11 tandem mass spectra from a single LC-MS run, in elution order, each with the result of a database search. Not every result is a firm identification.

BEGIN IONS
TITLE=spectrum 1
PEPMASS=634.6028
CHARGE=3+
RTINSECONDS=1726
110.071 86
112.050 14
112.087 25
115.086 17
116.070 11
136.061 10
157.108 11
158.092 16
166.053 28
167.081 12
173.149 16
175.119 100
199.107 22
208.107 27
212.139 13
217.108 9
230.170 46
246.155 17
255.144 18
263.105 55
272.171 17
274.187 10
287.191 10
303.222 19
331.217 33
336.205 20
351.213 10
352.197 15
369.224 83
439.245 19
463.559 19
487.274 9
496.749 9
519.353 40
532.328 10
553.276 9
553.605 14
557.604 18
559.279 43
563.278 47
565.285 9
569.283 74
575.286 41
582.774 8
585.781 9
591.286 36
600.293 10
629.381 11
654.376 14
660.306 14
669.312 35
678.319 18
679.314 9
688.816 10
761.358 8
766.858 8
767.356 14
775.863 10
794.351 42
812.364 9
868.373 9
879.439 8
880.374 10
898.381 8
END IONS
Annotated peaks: [(175.119, "y1 +R"), (272.171, "y2 +P"), (369.224, "y3 +P"), (331.217, "b1 +(tmt)-T"), (336.205, "b4++ +PSR"), (157.108, "y1-H2O"), (158.092, "y1-NH3"), (255.144, "y2-NH3"), (351.213, "y3-H2O"), (352.197, "y3-NH3"), (654.376, "b4-NH3"), (439.245, "b6-H3PO4++"), (591.286, "b9-H3PO4++"), (303.222, "a1"), (110.071, "immonium H"), (112.087, "immonium R-NH3"), (230.170, "intact tag")]
Peptide: (tmt)-TPSRHS(ph)C(cam)SGSS(ph)PPR (prob. 0.80) or (tmt)-TPSRHSC(cam)S(ph)GSS(ph)PPR (prob. 0.05) or (tmt)-TPSRHS(ph)C(cam)SGS(ph)SPPR (prob. 0.05)
Same sequence; the site is what is uncertain.

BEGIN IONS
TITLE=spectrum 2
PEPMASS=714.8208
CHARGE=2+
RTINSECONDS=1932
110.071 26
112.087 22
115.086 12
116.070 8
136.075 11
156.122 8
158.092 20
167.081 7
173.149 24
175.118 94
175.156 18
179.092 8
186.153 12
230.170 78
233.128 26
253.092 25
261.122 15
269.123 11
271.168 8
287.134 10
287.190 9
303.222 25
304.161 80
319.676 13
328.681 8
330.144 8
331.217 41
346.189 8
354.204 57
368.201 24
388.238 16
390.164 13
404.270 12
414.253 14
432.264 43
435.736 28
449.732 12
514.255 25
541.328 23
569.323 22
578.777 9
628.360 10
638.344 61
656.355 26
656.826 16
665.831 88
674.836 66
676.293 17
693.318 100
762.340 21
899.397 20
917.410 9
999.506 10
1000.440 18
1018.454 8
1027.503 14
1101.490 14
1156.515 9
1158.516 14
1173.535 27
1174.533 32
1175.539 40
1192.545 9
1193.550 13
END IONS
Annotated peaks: [(175.118, "y1 +R"), (304.161, "y2 +E"), (693.318, "y5 +PYE"), (331.217, "b1 +(tmt)-T"), (432.264, "b2 +T"), (569.323, "b3 +H"), (158.092, "y1-NH3"), (287.134, "y2-NH3"), (676.293, "y5-NH3"), (762.340, "y6-H3PO4"), (899.397, "y7-H3PO4"), (1000.440, "y8-H3PO4"), (414.253, "b2-H2O"), (638.344, "b4-H3PO4"), (319.676, "b4-H3PO4++"), (368.201, "b5-H3PO4++"), (449.732, "b6-H3PO4++"), (1027.503, "b7-H3PO4"), (514.255, "b7-H3PO4++"), (578.777, "b8-H3PO4++"), (303.222, "a1"), (404.270, "a2"), (541.328, "a3"), (665.831, "precursor-H3PO4++"), (233.128, "internal PY-CO"), (261.122, "internal PY"), (390.164, "internal PYE"), (110.071, "immonium H"), (112.087, "immonium R-NH3"), (136.075, "immonium Y"), (230.170, "intact tag")]
Peptide: (tmt)-TTHS(ph)PYEER (prob. 0.99)
Modified residues: a TMT 6/10/11-plex tag on the N-terminus and phosphorylation on S4 | Elemental formula: C55[13C]4H91N15[15N]O23P | Calculated mass: 1427.6285 Da | Precursor error: -1.0 ppm | Stretches of unproven order: P5-E7

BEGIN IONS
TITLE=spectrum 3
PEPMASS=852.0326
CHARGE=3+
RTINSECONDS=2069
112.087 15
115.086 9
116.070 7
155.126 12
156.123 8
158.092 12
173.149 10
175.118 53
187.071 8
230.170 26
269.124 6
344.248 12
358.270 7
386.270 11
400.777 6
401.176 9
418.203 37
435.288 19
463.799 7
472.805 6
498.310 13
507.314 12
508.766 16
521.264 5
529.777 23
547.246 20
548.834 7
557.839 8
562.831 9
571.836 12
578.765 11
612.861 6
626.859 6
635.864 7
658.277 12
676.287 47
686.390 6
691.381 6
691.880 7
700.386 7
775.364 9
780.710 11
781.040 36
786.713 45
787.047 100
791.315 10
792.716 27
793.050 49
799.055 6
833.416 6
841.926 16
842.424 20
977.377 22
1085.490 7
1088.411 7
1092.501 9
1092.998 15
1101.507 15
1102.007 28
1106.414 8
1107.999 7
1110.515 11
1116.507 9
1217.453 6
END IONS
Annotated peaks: [(175.118, "y1 +R"), (418.203, "y4 +GGE"), (547.246, "y5 +E"), (676.287, "y6 +E"), (791.315, "y7 +D"), (977.377, "y9 +GE"), (1106.414, "y10 +E"), (386.270, "b1 +(tmt)-R"), (400.777, "b3++ +K(tmt)G"), (158.092, "y1-NH3"), (401.176, "y4-NH3"), (658.277, "y6-H2O"), (1088.411, "y10-H2O"), (1217.453, "y11-NH3"), (435.288, "b4-H3PO4++"), (463.799, "b5-H3PO4++"), (112.087, "immonium R-NH3"), (230.170, "intact tag")]
Peptide: (tmt)-RK(tmt)GS(ph)GS(ph)EQEGEDEEGGER (prob. 0.99)
Modified residues: a TMT 6/10/11-plex tag on the N-terminus, a TMT 6/10/11-plex tag on K2, phosphorylation on S4 and phosphorylation on S6 | Elemental formula: C89[13C]8H160N28[15N]2O46P2 | Calculated mass: 2553.0787 Da | Precursor error: -1.1 ppm | Stretches of unproven order: K2-G3, S4-Q8, G10-E11, G15-E17

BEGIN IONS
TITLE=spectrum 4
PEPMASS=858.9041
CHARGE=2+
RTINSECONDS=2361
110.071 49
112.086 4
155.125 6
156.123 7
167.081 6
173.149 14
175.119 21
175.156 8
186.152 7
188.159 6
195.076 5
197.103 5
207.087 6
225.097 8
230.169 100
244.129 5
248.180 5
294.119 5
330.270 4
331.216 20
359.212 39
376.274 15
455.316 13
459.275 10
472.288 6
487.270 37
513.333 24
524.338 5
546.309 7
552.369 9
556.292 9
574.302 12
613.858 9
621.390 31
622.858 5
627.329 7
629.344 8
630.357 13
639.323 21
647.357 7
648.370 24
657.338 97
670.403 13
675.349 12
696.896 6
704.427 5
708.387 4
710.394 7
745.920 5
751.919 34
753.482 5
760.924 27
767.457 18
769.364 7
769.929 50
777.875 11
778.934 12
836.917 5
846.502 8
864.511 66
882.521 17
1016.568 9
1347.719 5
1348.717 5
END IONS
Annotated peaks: [(244.129, "y2 +PQ"), (359.212, "b1 +(tmt)-E"), (487.270, "b2 +Q"), (574.302, "b3 +S"), (670.403, "y4-H3PO4"), (767.457, "y5-H3PO4"), (864.511, "y6-H3PO4"), (556.292, "b3-H2O"), (657.338, "b4-H3PO4"), (331.216, "a1"), (459.275, "a2"), (546.309, "a3"), (552.369, "internal PPK(tmt)"), (230.169, "intact tag")]
Peptide: (tmt)-EQST(ph)PPK(tmt)S(ph)PQ (prob. 0.95)
Modified residues: a TMT 6/10/11-plex tag on the N-terminus, phosphorylation on T4, a TMT 6/10/11-plex tag on K7 and phosphorylation on S8 | Elemental formula: C62[13C]8H117N15[15N]2O28P2 | Calculated mass: 1715.7938 Da | Precursor error: -0.1 ppm | Stretches of unproven order: T4-S8, P9-Q10

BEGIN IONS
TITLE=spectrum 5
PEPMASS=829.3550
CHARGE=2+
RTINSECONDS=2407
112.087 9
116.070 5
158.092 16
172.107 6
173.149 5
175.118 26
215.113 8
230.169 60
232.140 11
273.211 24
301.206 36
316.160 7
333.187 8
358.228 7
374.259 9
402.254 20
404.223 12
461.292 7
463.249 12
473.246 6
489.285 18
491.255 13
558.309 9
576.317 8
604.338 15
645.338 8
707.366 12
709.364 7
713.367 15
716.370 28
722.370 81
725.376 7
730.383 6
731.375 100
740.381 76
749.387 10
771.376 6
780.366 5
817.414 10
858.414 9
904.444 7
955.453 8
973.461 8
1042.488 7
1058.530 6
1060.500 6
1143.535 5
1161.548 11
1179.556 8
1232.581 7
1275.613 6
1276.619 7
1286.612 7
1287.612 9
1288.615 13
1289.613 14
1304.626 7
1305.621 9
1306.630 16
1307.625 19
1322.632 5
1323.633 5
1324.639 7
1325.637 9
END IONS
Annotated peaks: [(175.118, "y1 +R"), (232.140, "y2 +G"), (333.187, "y3 +T"), (404.223, "y4 +A"), (491.255, "y5 +S"), (604.338, "y6 +L"), (301.206, "b1 +(tmt)-A"), (402.254, "b2 +T"), (489.285, "b3 +S"), (158.092, "y1-NH3"), (215.113, "y2-NH3"), (316.160, "y3-NH3"), (473.246, "y5-H2O"), (730.383, "y8-H3PO4"), (817.414, "y9-H3PO4"), (904.444, "y10-H3PO4"), (558.309, "b4-H3PO4"), (645.338, "b5-H3PO4"), (273.211, "a1"), (374.259, "a2"), (461.292, "a3"), (780.366, "precursor-H3PO4++"), (112.087, "immonium R-NH3"), (230.169, "intact tag")]
Peptide: (tmt)-ATSS(ph)SSGS(ph)LSATGR (prob. 0.40) or (tmt)-ATSSS(ph)SGS(ph)LSATGR (prob. 0.35) or (tmt)-ATSS(ph)SS(ph)GSLSATGR (prob. 0.10) or (tmt)-ATSSS(ph)S(ph)GSLSATGR (prob. 0.10)
Same sequence; the site is what is uncertain.

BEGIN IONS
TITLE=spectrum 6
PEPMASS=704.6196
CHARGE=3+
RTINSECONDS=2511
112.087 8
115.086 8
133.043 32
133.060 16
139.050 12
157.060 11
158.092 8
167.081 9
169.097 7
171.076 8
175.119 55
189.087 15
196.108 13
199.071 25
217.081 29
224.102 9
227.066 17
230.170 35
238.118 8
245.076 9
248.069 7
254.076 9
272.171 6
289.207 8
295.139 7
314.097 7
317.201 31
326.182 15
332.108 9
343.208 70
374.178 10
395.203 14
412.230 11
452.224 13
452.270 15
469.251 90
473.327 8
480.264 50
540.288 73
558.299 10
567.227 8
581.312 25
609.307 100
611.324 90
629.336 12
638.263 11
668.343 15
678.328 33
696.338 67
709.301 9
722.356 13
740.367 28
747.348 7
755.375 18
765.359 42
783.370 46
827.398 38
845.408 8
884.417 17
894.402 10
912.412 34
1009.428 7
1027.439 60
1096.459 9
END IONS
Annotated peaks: [(175.119, "y1 +R"), (343.208, "y3 +PA"), (567.227, "y5 +GS(ph)"), (638.263, "y6 +A"), (709.301, "y7 +A"), (317.201, "b1 +(tmt)-S"), (480.264, "b2 +Y"), (609.307, "b3 +E"), (696.338, "b4 +S"), (783.370, "b5 +S"), (912.412, "b6 +E"), (1027.439, "b7 +D"), (158.092, "y1-NH3"), (326.182, "y3-NH3"), (412.230, "y4-H3PO4"), (469.251, "y5-H3PO4"), (540.288, "y6-H3PO4"), (611.324, "y7-H3PO4"), (740.367, "y8-H3PO4"), (827.398, "y9-H3PO4"), (678.328, "b4-H2O"), (765.359, "b5-H2O"), (894.402, "b6-H2O"), (1009.428, "b7-H2O"), (289.207, "a1"), (452.270, "a2"), (581.312, "a3"), (668.343, "a4"), (755.375, "a5"), (884.417, "a6"), (169.097, "internal PA"), (189.087, "internal ES-CO"), (199.071, "internal ES-H2O"), (217.081, "internal ES"), (227.066, "internal ED-H2O"), (245.076, "internal ED"), (248.069, "internal C(cam)S"), (314.097, "internal SED-H2O"), (332.108, "internal SED"), (112.087, "immonium R-NH3"), (133.043, "immonium C(cam)"), (230.170, "intact tag")]
Peptide: (tmt)-SYESSEDC(cam)SEAAGS(ph)PAR (prob. 0.99)
Modified residues: a TMT 6/10/11-plex tag on the N-terminus, carbamidomethylation on C8 and phosphorylation on S14 | Elemental formula: C78[13C]4H128N22[15N]O38PS | Calculated mass: 2110.8353 Da | Precursor error: +0.8 ppm | Stretches of unproven order: C8-E10, G13-S14, P15-A16

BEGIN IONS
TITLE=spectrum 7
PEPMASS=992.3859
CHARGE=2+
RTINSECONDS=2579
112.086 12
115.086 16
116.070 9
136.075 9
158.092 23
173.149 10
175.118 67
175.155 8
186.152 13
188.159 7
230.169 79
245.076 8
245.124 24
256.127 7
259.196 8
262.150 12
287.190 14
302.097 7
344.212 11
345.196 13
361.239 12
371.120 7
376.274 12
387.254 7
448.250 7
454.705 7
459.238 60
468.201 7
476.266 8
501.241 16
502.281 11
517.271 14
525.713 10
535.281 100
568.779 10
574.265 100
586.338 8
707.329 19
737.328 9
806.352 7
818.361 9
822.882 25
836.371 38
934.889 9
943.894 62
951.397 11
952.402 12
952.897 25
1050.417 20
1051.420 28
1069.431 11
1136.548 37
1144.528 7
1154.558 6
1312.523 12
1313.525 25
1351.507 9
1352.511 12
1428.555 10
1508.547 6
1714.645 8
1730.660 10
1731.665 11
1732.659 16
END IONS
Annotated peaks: [(175.118, "y1 +R"), (262.150, "y2 +S"), (448.250, "y4 +SV"), (535.281, "y5 +S"), (707.329, "y7 +GD"), (836.371, "y8 +E"), (951.397, "y9 +D"), (287.190, "b1 +(tmt)-G"), (344.212, "b2 +G"), (459.238, "b3 +D"), (574.265, "b4 +D"), (737.328, "b5 +Y"), (158.092, "y1-NH3"), (245.124, "y2-NH3"), (517.271, "y5-H2O"), (818.361, "y8-H2O"), (1312.523, "y12-H3PO4"), (806.352, "b6-H3PO4"), (1050.417, "b8-H3PO4"), (1351.507, "b11-H3PO4"), (259.196, "a1"), (245.076, "internal ED"), (302.097, "internal DEG"), (112.086, "immonium R-NH3"), (136.075, "immonium Y"), (230.169, "intact tag"), (952.402, "y9 iso1"), (1352.511, "b11-H3PO4 iso1")]
Peptide: (tmt)-GGDDYS(ph)EDEGDSSVSR (prob. 0.99)
Modified residues: a TMT 6/10/11-plex tag on the N-terminus and phosphorylation on S6 | Elemental formula: C72[13C]4H116N20[15N]O39P | Calculated mass: 1982.7581 Da | Precursor error: -0.5 ppm | Stretches of unproven order: S6-E7, G10-D11, S13-V14

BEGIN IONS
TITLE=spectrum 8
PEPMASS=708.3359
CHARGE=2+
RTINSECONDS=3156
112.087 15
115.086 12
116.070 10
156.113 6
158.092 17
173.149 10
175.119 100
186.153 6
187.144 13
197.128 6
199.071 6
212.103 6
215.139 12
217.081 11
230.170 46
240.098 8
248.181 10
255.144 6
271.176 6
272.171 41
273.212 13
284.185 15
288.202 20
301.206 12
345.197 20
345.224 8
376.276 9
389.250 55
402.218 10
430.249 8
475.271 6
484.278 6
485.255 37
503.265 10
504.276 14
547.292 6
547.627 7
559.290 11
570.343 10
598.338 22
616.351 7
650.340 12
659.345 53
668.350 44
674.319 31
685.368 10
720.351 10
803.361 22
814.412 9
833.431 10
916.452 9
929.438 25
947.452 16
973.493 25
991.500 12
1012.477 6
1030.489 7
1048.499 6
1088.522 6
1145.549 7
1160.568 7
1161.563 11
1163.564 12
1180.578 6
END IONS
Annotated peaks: [(175.119, "y1 +R"), (288.202, "y2 +I"), (389.250, "y3 +T"), (504.276, "y4 +D"), (720.351, "y6 +SE"), (833.431, "y7 +I"), (345.197, "b1 +(tmt)-D"), (402.218, "b2 +G"), (158.092, "y1-NH3"), (271.176, "y2-NH3"), (973.493, "y9-H3PO4"), (485.255, "b3-H3PO4"), (598.338, "b4-H3PO4"), (685.368, "b5-H3PO4"), (814.412, "b6-H3PO4"), (929.438, "b7-H3PO4"), (1030.489, "b8-H3PO4"), (659.345, "precursor-H3PO4++"), (187.144, "internal TI-CO"), (197.128, "internal TI-H2O"), (199.071, "internal SE-H2O"), (215.139, "internal TI"), (217.081, "internal SE"), (112.087, "immonium R-NH3"), (230.170, "intact tag")]
Peptide: (tmt)-DGT(ph)ISEDTIR (prob. 0.90) or (tmt)-DGTIS(ph)EDTIR (prob. 0.05)
Same sequence; the site is what is uncertain.
Modified residues: a TMT 6/10/11-plex tag on the N-terminus and phosphorylation on T3 | Elemental formula: C52[13C]4H96N14[15N]O25P | Calculated mass: 1414.6544 Da | Precursor error: +2.0 ppm | Stretches of unproven order: S5-E6

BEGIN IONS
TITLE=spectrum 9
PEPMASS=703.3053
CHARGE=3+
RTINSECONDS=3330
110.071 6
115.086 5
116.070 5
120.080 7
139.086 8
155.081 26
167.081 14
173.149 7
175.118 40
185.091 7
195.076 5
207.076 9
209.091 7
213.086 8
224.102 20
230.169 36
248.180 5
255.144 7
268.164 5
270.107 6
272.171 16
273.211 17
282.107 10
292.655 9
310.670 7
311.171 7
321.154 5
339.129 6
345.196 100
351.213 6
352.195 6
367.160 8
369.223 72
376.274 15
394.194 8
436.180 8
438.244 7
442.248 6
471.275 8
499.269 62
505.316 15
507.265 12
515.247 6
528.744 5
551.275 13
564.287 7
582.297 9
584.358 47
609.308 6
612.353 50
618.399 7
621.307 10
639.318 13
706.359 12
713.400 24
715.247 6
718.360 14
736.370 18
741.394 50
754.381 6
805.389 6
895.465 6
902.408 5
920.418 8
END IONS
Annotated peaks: [(175.118, "y1 +R"), (272.171, "y2 +P"), (369.223, "y3 +P"), (345.196, "b1 +(tmt)-D"), (442.248, "b2 +P"), (499.269, "b3 +G"), (612.353, "b4 +L"), (741.394, "b5 +E"), (895.465, "b7 +PG"), (255.144, "y2-NH3"), (351.213, "y3-H2O"), (352.195, "y3-NH3"), (438.244, "y4-H3PO4"), (582.297, "y6-H3PO4"), (639.318, "y7-H3PO4"), (736.370, "y8-H3PO4"), (471.275, "a3"), (584.358, "a4"), (713.400, "a5"), (155.081, "internal PG"), (185.091, "internal PD-CO"), (213.086, "internal PD"), (268.164, "internal PGL"), (270.107, "internal GPD"), (367.160, "internal PGPD"), (230.169, "intact tag")]
Peptide: (tmt)-DPGLEPGPDS(ph)PGGSS(ph)PPR (prob. 0.95)
Modified residues: a TMT 6/10/11-plex tag on the N-terminus, phosphorylation on S10 and phosphorylation on S15 | Elemental formula: C80[13C]4H133N22[15N]O36P2 | Calculated mass: 2106.8863 Da | Precursor error: +3.7 ppm | Stretches of unproven order: P6-G7, P8-S15

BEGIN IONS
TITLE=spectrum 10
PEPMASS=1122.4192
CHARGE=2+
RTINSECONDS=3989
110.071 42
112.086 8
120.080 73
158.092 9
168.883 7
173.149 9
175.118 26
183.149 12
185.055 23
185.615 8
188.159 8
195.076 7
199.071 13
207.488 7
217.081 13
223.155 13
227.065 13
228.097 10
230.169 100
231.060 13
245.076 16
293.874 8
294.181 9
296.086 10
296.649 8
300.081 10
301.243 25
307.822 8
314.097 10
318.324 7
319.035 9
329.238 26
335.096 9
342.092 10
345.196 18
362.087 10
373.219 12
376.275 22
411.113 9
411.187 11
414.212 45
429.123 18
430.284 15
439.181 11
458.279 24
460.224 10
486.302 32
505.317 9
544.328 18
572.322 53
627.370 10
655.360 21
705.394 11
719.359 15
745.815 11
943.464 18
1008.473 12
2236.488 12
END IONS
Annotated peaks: [(329.238, "b1 +(tmt)-V"), (458.279, "b2 +E"), (572.322, "b3 +N"), (719.359, "b4 +M(ox)"), (655.360, "b4-CH4SO"), (943.464, "b7-CH4SO"), (301.243, "a1"), (430.284, "a2"), (544.328, "a3"), (120.080, "immonium F"), (230.169, "intact tag")]
Peptide: (tmt)-VENM(ox)SSNQDGNDS(ph)DEFM (prob. 0.45) or (tmt)-VENM(ox)SS(ph)NQDGNDSDEFM (prob. 0.30) or (tmt)-VENM(ox)S(ph)SNQDGNDSDEFM (prob. 0.15)
Same sequence; the site is what is uncertain.

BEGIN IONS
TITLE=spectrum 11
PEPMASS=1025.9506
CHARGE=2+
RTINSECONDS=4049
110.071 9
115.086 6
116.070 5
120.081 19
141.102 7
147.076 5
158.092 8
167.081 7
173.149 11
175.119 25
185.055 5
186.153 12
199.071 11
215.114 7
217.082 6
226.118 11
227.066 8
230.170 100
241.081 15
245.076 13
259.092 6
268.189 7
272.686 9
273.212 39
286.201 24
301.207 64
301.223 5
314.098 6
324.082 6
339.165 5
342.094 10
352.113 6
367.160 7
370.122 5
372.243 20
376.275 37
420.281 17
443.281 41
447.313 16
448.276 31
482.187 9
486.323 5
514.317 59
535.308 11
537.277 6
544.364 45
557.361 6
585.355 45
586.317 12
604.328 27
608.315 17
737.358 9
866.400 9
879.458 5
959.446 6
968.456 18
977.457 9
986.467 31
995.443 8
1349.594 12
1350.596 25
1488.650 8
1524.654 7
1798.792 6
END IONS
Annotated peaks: [(175.119, "y1 +R"), (537.277, "y5"), (608.315, "y6 +A"), (737.358, "y7 +E"), (866.400, "y8 +E"), (995.443, "y9 +E"), (1349.594, "y12 +PQE"), (301.207, "b1 +(tmt)-A"), (448.276, "b2 +F"), (535.308, "b3 +S"), (158.092, "y1-NH3"), (215.114, "y2-NH3"), (604.328, "b4-H3PO4"), (273.212, "a1"), (420.281, "a2"), (120.081, "immonium F"), (230.170, "intact tag")]
Peptide: (tmt)-AFSS(ph)PQEEEEAGFTGR (prob. 0.99)
Modified residues: a TMT 6/10/11-plex tag on the N-terminus and phosphorylation on S4 | Elemental formula: C82[13C]4H129N21[15N]O34P | Calculated mass: 2049.8884 Da | Precursor error: -0.8 ppm | Stretches of unproven order: P5-E7, G12-G15

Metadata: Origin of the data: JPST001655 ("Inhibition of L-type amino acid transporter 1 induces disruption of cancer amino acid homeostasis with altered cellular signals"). Derived from Homo sapiens. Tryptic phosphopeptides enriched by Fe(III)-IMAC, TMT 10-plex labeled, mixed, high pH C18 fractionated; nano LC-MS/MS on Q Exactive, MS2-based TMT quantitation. Recorded for this sample: material: biliary tract cancer cells; strain: KKU-100; time: 15 min; extract: Fe(III)-IMAC phosphopeptide enrichment. Cleavage enzyme: trypsin. These spectra were measured on Q Exactive.